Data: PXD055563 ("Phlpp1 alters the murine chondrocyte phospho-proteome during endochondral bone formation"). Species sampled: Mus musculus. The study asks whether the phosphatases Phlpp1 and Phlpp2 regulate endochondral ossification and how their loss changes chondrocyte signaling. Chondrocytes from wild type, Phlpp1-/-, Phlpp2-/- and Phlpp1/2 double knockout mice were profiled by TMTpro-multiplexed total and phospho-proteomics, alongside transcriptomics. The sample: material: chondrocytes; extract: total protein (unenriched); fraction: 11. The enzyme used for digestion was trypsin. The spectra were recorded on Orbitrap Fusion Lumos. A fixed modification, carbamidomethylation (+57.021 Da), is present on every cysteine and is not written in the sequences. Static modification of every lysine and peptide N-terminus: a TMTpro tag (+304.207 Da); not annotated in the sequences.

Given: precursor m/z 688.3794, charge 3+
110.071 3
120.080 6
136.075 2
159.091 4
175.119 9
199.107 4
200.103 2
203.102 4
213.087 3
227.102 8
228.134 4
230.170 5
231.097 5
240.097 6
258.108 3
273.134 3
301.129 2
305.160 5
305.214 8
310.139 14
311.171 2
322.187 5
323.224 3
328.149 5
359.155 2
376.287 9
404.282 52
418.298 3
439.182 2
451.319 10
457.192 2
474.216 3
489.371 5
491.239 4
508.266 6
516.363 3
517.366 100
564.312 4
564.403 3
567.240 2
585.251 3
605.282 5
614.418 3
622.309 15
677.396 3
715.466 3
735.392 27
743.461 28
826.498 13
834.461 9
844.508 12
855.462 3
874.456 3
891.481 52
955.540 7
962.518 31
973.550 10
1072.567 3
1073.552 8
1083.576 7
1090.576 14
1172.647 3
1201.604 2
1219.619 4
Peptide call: VIPETEQAGVLNWFR
Assignment confidence: 99%
Competing matches: -
PTMs: only the fixed ones | Elemental formula: C89[13C]7H148N22[15N]2O26 | Calculated mass: 2062.1172 Da | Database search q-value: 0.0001 | Protein: Molybdate-anion transporter (Mfsd5, Q921Y4) | Location: 368-382 | Measured neutral mass: 2062.116 Da | Order not fixed by the main ion series: none
Fragment matches: 517.366 is b2; 891.481 is y7; 404.282 is b1; 962.518 is y8; 743.461 is b4; 735.392 is y5; 622.309 is y4; 1090.576 is y9; 310.139 is int PET-H2O; 826.498 is b5-H2O; 844.508 is b5; 973.550 is b6; 376.287 is a1; 175.119 is y1; 834.461 is y6; 227.102 is int PE; 1073.552 is y9-NH3; 305.214 is tag ion; 955.540 is b6-H2O; 240.097 is int EQ-H2O; 120.080 is imm. F; 508.266 is y3; 231.097 is int ET; 489.371 is a2; 305.160 is y2-NH3; 322.187 is y2; 605.282 is y4-NH3; 328.149 is int PET; 228.134 is int LN; 159.091 is imm. W; 1219.619 is y10; 199.107 is int PE-CO; 491.239 is y3-NH3; 203.102 is int ET-CO; 715.466 is a4; 213.087 is int ET-H2O; 614.418 is b3; 585.251 is int PETEQ; 874.456 is y7-NH3; 1172.647 is b8; 258.108 is int EQ; 273.134 is int NW-CO; 301.129 is int NW; 457.192 is int PETE; 359.155 is int TEQ; 1201.604 is y10-H2O; 200.103 is int QA